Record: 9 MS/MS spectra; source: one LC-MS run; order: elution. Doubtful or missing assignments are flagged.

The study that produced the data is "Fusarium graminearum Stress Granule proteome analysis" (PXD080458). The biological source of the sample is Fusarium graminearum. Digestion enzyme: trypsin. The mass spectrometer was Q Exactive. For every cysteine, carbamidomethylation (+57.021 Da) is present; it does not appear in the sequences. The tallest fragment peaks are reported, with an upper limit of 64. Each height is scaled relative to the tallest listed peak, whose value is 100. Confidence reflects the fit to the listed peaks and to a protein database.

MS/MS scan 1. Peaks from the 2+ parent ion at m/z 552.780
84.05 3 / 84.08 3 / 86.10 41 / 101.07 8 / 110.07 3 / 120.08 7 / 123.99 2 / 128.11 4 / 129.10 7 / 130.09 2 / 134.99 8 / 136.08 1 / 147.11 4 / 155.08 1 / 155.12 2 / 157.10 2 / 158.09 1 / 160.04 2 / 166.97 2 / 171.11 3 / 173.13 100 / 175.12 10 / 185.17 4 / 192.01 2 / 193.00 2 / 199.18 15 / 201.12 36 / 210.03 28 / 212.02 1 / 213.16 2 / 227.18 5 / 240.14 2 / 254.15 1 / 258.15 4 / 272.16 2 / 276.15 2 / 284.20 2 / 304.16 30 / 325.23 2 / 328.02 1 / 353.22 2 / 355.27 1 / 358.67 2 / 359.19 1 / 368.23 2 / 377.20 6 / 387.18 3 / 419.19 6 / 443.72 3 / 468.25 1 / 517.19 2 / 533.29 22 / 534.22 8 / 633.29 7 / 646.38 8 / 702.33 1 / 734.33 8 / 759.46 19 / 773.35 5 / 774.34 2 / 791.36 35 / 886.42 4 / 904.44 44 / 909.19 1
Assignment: TVLGTVDDER 99%
Formula: C45H77N13O19; Monoisotopic mass: 1103.5459 Da; From protein: Chalcone isomerase domain-containing protein (FUG_LOCUS511776, A0A2H3H8F1); Protein's organism: Gibberella zeae
Identified fragments:
175.12  y1
304.16  y2
419.19  y3
534.22  y4
633.29  y5
734.33  y6
791.36  y7
904.44  y8
201.12  b2
158.09  y1-NH3
517.19  y4-NH3
358.67  y6-H2O++
773.35  y7-H2O
387.18  y7-H2O++
886.42  y8-H2O
443.72  y8-H2O++
353.22  b4-H2O
173.13  a2
171.11  int LG
185.17  int VL-CO
213.16  int VL
240.14  int GTV-H2O
254.15  int LGT-H2O
258.15  int GTV
272.16  int LGT
84.05  imm. E-H2O
86.10  imm. L/I

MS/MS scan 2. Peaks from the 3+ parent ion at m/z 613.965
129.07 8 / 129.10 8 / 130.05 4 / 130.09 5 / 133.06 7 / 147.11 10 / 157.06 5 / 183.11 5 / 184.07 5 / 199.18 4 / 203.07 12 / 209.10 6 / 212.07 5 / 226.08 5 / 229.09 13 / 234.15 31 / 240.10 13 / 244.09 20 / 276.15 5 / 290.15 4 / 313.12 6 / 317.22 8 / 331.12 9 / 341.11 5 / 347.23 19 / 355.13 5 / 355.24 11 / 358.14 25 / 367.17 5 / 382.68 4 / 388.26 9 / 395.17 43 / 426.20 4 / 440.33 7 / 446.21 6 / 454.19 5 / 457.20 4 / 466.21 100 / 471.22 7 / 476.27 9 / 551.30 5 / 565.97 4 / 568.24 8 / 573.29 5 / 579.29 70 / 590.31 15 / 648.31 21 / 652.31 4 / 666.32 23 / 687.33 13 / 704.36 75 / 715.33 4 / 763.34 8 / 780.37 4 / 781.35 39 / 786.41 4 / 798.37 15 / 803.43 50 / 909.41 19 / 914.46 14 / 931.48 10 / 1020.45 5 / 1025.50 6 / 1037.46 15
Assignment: (ac)-SQHALSDQQVNNELSK 99%
Formula: C75H122N24O30; Monoisotopic mass: 1838.8759 Da; From protein: Chromosome 2, complete genome (FG08593.1, I1RWC9); Protein's organism: Gibberella zeae
Identified fragments:
147.11  y1
234.15  y2
347.23  y3
476.27  y4
590.31  y5
704.36  y6
803.43  y7
931.48  y8
130.05  b1
395.17  b3
466.21  b4
579.29  b5
290.15  b5++
666.32  b6
781.35  b7
909.41  b8
1037.46  b9
129.10  y1-H2O
130.09  y1-NH3
573.29  y5-NH3
687.33  y6-NH3
914.46  y8-NH3
240.10  b2-H2O
648.31  b6-H2O
763.34  b7-H2O
446.21  b8-H2O++
1020.45  b9-NH3
367.17  a3
551.30  a5
203.07  int SD
209.10  int HA
229.09  int NN
244.09  int DQ
313.12  int SDQ-H2O
331.12  int SDQ
358.14  int NNE
471.22  int DQQV

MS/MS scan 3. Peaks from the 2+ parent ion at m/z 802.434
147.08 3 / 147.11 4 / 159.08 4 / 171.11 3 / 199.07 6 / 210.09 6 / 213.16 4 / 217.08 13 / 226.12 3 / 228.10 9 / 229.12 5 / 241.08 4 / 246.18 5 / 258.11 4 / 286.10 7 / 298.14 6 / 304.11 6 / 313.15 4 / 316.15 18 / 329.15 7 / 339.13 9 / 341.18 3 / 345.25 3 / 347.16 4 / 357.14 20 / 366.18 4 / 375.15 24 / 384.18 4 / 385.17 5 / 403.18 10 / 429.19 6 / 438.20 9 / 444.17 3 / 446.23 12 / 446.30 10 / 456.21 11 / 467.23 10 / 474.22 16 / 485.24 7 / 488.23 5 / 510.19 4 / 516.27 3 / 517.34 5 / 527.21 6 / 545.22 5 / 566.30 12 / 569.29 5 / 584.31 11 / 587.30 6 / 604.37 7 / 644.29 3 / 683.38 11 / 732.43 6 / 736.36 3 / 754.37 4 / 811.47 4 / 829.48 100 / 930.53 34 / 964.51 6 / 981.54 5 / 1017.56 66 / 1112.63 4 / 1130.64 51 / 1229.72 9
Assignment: ASSEVLSTPGASATVVK 99%
Formula: C68H118N18O26; Monoisotopic mass: 1602.8465 Da; From protein: Aminoglycoside phosphotransferase domain-containing protein (FUG_LOCUS541789, A0A2H3HDF1); Protein's organism: Gibberella zeae
Identified fragments:
147.11  y1
246.18  y2
345.25  y3
446.30  y4
517.34  y5
604.37  y6
732.43  y8
829.48  y9
930.53  y10
1017.56  y11
1130.64  y12
1229.72  y13
159.08  b2
375.15  b4
474.22  b5
587.30  b6
811.47  y9-H2O
1112.63  y12-H2O
228.10  b3-H2O
357.14  b4-H2O
456.21  b5-H2O
569.29  b6-H2O
347.16  a4
446.23  a5
199.07  int SE-H2O
213.16  int VL
217.08  int SE
226.12  int PGA
229.12  int EV
286.10  int SSE-H2O
298.14  int SEV-H2O
304.11  int SSE
313.15  int PGAS
316.15  int SEV
403.18  int SSEV
485.24  int PGASAT

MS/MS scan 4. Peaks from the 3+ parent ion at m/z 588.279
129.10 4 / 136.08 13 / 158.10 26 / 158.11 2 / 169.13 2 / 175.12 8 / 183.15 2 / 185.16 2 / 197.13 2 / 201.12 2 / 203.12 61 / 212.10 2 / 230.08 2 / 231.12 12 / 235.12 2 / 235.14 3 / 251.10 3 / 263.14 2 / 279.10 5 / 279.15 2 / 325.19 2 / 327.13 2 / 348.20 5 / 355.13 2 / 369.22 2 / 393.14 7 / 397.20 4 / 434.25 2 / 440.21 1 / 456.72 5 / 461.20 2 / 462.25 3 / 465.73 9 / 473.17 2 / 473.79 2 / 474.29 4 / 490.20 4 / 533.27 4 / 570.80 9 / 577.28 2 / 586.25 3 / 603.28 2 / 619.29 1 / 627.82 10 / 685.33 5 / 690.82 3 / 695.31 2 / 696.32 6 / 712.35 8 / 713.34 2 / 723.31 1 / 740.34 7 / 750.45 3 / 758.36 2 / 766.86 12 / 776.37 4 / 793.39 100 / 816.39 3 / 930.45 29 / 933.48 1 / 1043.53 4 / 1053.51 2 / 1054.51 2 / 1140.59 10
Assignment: MVYDNPLHPYTQER 99%
Formula: C78H115N21O24S; Monoisotopic mass: 1761.8145 Da; From protein: J domain-containing protein (FUG_LOCUS55185, A0A2H3G7M6); Protein's organism: Gibberella zeae
Identified fragments:
175.12  y1
533.27  y4
793.39  y6
397.20  y6++
930.45  y7
465.73  y7++
1043.53  y8
1140.59  y9
570.80  y9++
627.82  y10++
685.33  y11++
766.86  y12++
816.39  y13++
231.12  b2
776.37  y6-NH3
456.72  y7-H2O++
203.12  a2
212.10  int NP
230.08  int DN
235.12  int HP
235.14  int VY-CO
251.10  int YD-CO
263.14  int VY
279.10  int YD
325.19  int NPL
327.13  int DNP
348.20  int PLH
393.14  int YDN
440.21  int DNPL
462.25  int NPLH
490.20  int YDNP
136.08  imm. Y

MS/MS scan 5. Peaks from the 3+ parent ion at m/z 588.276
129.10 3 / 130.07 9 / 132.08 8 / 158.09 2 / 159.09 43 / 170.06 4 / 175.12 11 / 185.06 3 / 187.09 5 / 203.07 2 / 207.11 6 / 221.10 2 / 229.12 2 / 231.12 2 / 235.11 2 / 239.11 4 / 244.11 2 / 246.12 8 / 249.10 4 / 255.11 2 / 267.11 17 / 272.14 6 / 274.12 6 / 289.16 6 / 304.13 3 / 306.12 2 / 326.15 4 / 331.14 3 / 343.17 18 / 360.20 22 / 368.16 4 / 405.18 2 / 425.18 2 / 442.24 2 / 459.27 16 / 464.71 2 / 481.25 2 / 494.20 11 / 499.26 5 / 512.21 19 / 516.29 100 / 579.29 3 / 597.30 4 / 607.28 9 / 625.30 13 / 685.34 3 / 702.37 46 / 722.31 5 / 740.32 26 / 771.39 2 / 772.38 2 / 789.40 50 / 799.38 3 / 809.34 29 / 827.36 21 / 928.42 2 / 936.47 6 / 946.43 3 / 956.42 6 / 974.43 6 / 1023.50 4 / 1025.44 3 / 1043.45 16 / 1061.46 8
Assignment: HETGSIDSFSWGVANR 99%
Formula: C76H111N23O26; Monoisotopic mass: 1761.8071 Da
Identified fragments:
175.12  y1
289.16  y2
360.20  y3
459.27  y4
516.29  y5
702.37  y6
789.40  y7
936.47  y8
1023.50  y9
267.11  b2
368.16  b3
425.18  b4
512.21  b5
625.30  b6
740.32  b7
827.36  b8
974.43  b9
1061.46  b10
158.09  y1-NH3
272.14  y2-NH3
343.17  y3-NH3
442.24  y4-NH3
499.26  y5-NH3
685.34  y6-NH3
771.39  y7-H2O
772.38  y7-NH3
249.10  b2-H2O
494.20  b5-H2O
607.28  b6-H2O
722.31  b7-H2O
809.34  b8-H2O
405.18  b8-H2O++
956.42  b9-H2O
1043.45  b10-H2O
239.11  a2
597.30  a6
946.43  a9
185.06  int DS-H2O
203.07  int DS
207.11  int SF-CO
229.12  int ID
235.11  int SF
244.11  int WG
246.12  int SW-CO
274.12  int SW
331.14  int SWG
159.09  imm. W

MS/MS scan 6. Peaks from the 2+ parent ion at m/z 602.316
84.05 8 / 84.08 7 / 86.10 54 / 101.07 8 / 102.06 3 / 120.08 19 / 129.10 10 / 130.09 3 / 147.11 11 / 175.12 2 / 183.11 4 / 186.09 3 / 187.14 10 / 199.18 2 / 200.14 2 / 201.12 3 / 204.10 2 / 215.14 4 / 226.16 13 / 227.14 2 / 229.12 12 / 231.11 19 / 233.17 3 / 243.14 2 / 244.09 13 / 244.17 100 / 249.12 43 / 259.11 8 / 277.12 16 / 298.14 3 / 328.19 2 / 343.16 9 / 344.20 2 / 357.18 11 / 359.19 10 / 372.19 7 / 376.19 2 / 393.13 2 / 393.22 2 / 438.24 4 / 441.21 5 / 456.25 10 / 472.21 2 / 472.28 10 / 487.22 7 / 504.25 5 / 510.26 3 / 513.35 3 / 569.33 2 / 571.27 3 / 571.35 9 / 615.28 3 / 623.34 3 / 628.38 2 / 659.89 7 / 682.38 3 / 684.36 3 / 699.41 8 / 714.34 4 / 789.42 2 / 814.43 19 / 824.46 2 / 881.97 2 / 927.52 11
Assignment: EFLDQVIDPK 99%
Formula: C55H86N12O18; Monoisotopic mass: 1202.6183 Da; From protein: Protein-lysine N-methyltransferase EFM5 (EFM5, A0A9N8RAT5); Protein's organism: Gibberella zeae
Identified fragments:
147.11  y1
244.17  y2
359.19  y3
472.28  y4
571.35  y5
699.41  y6
814.43  y7
927.52  y8
277.12  b2
129.10  y1-H2O
130.09  y1-NH3
226.16  y2-H2O
227.14  y2-NH3
682.38  y6-NH3
259.11  b2-H2O
372.19  b3-H2O
487.22  b4-H2O
615.28  b5-H2O
714.34  b6-H2O
102.06  a1
249.12  a2
201.12  int LD-CO
229.12  int LD
244.09  int DQ
328.19  int VID
343.16  int DQV
357.18  int LDQ
376.19  int FLD
456.25  int LDQV
504.25  int FLDQ
84.05  imm. E-H2O
84.08  imm. K-NH3
86.10  imm. L/I
101.07  imm. Q
120.08  imm. F

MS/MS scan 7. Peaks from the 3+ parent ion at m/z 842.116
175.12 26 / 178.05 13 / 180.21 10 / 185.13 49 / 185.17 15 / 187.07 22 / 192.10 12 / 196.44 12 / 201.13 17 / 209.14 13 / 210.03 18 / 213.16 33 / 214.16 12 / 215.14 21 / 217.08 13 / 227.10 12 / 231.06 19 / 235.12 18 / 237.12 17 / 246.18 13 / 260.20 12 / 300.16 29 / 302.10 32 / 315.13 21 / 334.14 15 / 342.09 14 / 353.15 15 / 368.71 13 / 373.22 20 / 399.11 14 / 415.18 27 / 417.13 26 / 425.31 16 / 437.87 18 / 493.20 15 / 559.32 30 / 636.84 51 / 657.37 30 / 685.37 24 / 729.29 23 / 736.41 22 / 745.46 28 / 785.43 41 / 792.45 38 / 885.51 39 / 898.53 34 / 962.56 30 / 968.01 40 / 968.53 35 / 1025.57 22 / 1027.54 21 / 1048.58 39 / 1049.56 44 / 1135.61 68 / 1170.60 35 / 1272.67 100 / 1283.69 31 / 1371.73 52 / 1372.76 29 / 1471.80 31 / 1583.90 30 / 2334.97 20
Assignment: LADDGEQIVLVVHSYGGLVGANAVK 99%
Formula: C112H182N30O36; Monoisotopic mass: 2523.3333 Da; From protein: AB hydrolase-1 domain-containing protein (FUG_LOCUS145201, A0A2H3GAK2); Protein's organism: Gibberella zeae
Identified fragments:
246.18  y2
559.32  y6
885.51  y10
1048.58  y11
1135.61  y12
1272.67  y13
636.84  y13++
1583.90  y16
792.45  y16++
898.53  y18++
962.56  y19++
185.13  b2
300.16  b3
415.18  b4
185.17  int IV-CO
187.07  int AD
213.16  int IV
231.06  int DD
302.10  int ADD
315.13  int GEQ
417.13  int DDGE
425.31  int IVLV

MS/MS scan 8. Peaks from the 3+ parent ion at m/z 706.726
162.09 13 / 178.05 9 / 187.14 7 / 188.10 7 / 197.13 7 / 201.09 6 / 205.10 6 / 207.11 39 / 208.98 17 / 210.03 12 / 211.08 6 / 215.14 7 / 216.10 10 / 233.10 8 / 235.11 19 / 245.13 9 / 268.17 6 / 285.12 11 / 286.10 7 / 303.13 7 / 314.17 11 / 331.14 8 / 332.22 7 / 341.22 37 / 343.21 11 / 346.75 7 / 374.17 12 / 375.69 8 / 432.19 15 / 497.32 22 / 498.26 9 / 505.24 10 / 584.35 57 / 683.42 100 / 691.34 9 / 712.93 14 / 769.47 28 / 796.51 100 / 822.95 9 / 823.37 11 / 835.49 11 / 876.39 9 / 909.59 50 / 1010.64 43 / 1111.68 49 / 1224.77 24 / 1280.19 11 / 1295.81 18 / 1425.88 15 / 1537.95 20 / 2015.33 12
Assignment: FSNTMLEALTTLIVSRPPK 99%
Formula: C95H160N24O28S; Monoisotopic mass: 2117.1555 Da; From protein: Vesicular-fusion protein SEC18 (FUG_LOCUS562330, A0A4U9F304); Protein's organism: Gibberella zeae
Identified fragments:
341.22  y3
497.32  y4
584.35  y5
683.42  y6
796.51  y7
909.59  y8
1010.64  y9
1111.68  y10
1224.77  y11
1295.81  y12
712.93  y13++
1537.95  y14
769.47  y14++
235.11  b2
823.37  b7
331.14  b3-H2O
432.19  b4-H2O
876.39  b8-H2O
207.11  a2
187.14  int LT-CO
188.10  int NT-CO
197.13  int LT-H2O
201.09  int EA
205.10  int TM-CO
215.14  int LT
216.10  int NT
233.10  int TM
245.13  int ML
285.12  int SNT-H2O
303.13  int SNT
314.17  int LEA
343.21  int VSR
374.17  int MLE

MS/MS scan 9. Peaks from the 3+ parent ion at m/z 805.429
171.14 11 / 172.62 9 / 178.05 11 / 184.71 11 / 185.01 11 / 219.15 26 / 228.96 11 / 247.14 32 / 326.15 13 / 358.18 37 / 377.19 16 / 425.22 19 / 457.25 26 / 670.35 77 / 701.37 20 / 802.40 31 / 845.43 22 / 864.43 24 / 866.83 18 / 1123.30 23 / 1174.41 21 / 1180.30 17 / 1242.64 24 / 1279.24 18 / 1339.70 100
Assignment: VFTASPIM(ox)VLPPMVLYYIESK 60%
Identified fragments:
802.40  y6
1242.64  y10
1339.70  y11
670.35  y11++
247.14  b2
845.43  b8-H2O
219.15  a2
326.15  int PPM
358.18  int PIM(ox)
425.22  int PPMV
457.25  int PIM(ox)V
701.37  int PPMVLY